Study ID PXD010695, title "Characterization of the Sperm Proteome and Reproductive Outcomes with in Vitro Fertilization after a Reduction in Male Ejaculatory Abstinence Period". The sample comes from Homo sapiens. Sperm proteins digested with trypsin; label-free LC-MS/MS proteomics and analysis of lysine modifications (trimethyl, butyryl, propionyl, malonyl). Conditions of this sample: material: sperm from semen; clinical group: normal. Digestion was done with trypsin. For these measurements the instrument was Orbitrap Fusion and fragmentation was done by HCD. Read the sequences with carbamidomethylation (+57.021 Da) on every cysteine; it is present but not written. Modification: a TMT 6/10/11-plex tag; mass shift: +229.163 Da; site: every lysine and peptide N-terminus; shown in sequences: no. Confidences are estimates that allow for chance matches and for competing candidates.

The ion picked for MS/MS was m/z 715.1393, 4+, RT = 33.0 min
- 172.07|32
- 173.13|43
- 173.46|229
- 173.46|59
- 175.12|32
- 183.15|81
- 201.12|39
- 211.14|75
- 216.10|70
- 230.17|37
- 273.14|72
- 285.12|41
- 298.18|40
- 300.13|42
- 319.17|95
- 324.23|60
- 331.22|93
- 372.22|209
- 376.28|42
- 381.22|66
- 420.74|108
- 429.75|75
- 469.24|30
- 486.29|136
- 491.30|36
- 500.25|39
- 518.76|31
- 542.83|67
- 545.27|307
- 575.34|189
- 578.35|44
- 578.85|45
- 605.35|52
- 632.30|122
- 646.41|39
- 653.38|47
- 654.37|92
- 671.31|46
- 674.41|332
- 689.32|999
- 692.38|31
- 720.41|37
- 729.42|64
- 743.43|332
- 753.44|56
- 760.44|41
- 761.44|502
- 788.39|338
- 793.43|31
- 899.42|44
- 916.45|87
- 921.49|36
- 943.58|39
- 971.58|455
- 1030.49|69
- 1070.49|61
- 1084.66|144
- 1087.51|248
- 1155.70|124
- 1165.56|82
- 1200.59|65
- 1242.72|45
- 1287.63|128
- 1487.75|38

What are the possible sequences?
1. TPFVSPLLASQSLSIGNQVGSPESGR (confidence 99%)

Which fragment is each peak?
[(172.07, "internal-GN"), (173.13, "internal-SL-CO"), (175.12, "y1"), (183.15, "internal-PL-CO"), (201.12, "internal-SL"), (211.14, "internal-PL"), (216.10, "y4-NH3(2+)"), (230.17, "intact tag"), (273.14, "y5(2+)"), (298.18, "internal-SPL"), (300.13, "internal-GNQ"), (319.17, "y3"), (324.23, "internal-PLL"), (331.22, "b1"), (545.27, "y5"), (575.34, "b3"), (632.30, "y6"), (646.41, "a4"), (671.31, "y7-H2O"), (674.41, "b4"), (689.32, "y7"), (743.43, "b5-H2O"), (761.44, "b5"), (788.39, "y8"), (899.42, "y9-NH3"), (916.45, "y9"), (943.58, "a7"), (971.58, "b7"), (1030.49, "y10"), (1070.49, "y11-NH3"), (1084.66, "b8"), (1087.51, "y11"), (1155.70, "b9"), (1200.59, "y12"), (1242.72, "b10"), (1287.63, "y13"), (1487.75, "y15")]

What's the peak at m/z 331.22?
For m/z 331.22, the assignment is b1: the first residue (T), charge 1+.

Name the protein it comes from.
Acrosin-binding protein (ACRBP, Q8NEB7), residues 402 to 427.

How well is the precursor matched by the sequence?
+3.4 ppm, based on a calculated m/z of 715.1369.